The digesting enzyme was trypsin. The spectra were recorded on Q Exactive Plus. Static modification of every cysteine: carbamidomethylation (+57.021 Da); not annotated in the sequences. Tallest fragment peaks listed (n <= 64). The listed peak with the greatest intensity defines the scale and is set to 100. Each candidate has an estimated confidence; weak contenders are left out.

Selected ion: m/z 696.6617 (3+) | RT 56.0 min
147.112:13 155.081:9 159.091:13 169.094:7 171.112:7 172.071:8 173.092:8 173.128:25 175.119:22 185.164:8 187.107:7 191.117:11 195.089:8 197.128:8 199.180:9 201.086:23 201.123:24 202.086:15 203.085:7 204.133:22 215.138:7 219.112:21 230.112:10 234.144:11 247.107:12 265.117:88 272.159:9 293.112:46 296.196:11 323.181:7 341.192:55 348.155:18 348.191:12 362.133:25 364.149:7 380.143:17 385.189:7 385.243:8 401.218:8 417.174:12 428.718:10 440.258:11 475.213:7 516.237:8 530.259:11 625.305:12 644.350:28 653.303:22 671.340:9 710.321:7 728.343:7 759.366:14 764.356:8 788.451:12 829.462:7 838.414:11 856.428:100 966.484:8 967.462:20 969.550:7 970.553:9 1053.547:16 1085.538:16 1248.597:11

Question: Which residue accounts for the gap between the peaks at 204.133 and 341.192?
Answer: A residue mass of 137.059, that of histidine (H), matches the observed gap of 137.059.

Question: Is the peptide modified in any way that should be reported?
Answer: The answer is no.

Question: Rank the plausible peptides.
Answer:
  YESIFAEYTQPDGFVHGK	high, 99%

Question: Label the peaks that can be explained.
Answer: 147.11 is y1 +K | 204.13 is y2 +G | 341.19 is y3 +H | 440.26 is y4 +V | 644.35 is y6 +GF | 856.43 is y8 +PD | 428.72 is y8++ | 1085.54 is y10 +TQ | 1248.60 is y11 +Y | 293.11 is b2 +YE | 380.14 is b3 +S | 187.11 is y2-NH3 | 323.18 is y3-H2O | 838.41 is y8-H2O | 966.48 is y9-H2O | 967.46 is y9-NH3 | 362.13 is b3-H2O | 475.21 is b4-H2O | 265.12 is a2 | 173.09 is internal AE-CO | 173.13 is internal SI-CO | 191.12 is internal FA-CO | 195.09 is internal HG | 201.09 is internal AE | 201.12 is internal SI | 219.11 is internal FA | 230.11 is internal TQ | 348.16 is internal FAE | 348.19 is internal SIF | 364.15 is internal AEY | 417.17 is internal PDGF | 653.30 is internal PDGFVH

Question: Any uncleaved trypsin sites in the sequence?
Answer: Zero.

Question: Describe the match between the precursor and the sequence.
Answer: From the calculated m/z, 696.6618, an error of -0.2 ppm follows.

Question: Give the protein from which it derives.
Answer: EH domain-containing protein (PTTT1_LOCUS121, A0A8J9RY42), residues 189 to 206.